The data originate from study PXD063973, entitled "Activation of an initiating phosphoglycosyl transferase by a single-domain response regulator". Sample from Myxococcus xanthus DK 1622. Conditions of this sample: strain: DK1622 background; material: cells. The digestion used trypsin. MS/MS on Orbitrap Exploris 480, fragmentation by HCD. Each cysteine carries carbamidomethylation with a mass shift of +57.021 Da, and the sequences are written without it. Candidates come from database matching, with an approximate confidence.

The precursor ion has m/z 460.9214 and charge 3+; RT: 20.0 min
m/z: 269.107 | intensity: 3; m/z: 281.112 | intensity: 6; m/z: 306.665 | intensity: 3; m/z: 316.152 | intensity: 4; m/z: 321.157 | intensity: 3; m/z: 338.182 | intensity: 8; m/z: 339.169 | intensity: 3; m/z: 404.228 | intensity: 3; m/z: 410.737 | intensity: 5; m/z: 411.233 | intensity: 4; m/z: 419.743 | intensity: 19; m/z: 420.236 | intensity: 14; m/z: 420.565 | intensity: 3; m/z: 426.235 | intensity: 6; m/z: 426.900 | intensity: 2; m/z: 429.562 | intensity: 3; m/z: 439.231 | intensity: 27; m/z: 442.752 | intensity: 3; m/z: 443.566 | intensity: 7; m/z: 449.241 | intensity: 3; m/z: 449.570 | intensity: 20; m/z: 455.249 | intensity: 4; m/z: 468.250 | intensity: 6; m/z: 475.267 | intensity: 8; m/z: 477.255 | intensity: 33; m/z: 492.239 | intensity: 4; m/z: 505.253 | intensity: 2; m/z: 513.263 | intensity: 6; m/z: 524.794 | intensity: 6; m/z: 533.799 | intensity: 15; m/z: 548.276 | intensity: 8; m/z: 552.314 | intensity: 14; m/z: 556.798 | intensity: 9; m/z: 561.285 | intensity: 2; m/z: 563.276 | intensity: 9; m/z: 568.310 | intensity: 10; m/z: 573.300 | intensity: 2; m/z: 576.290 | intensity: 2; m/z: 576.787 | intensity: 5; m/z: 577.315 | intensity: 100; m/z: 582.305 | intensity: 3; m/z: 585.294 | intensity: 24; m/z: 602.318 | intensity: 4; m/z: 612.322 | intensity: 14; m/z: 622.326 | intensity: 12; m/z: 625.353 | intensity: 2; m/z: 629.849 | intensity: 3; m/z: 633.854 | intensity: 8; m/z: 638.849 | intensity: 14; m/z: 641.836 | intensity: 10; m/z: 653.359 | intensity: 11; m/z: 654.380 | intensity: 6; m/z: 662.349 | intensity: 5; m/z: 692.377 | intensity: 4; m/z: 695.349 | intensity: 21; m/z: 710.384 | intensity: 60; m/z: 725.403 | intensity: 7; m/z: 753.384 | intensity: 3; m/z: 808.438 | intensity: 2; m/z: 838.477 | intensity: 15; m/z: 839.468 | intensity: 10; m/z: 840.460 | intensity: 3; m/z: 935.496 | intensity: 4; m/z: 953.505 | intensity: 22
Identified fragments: 338.182 y2 +YR; 439.231 y3 +T; 552.314 y4 +L; 653.359 y5 +T; 710.384 y6 +G; 838.477 y7 +K; 419.743 y7++; 953.505 y8 +D; 477.255 y8++; 533.799 y9++ +L; 577.315 y10++ +S; 633.854 y11++ +L; 321.157 y2-NH3; 692.377 y6-H2O; 410.737 y7-H2O++; 411.233 y7-NH3++; 935.496 y8-H2O; 468.250 y8-H2O++; 524.794 y9-H2O++; 568.310 y10-H2O++; 455.249 prec-NH3+++; 316.152 internal SLD
Candidates, best first: {"NLSLDKGTLTYR": "65%", "NISLDKGTLTYR": "30%"}
Neutral mass: 1379.742 Da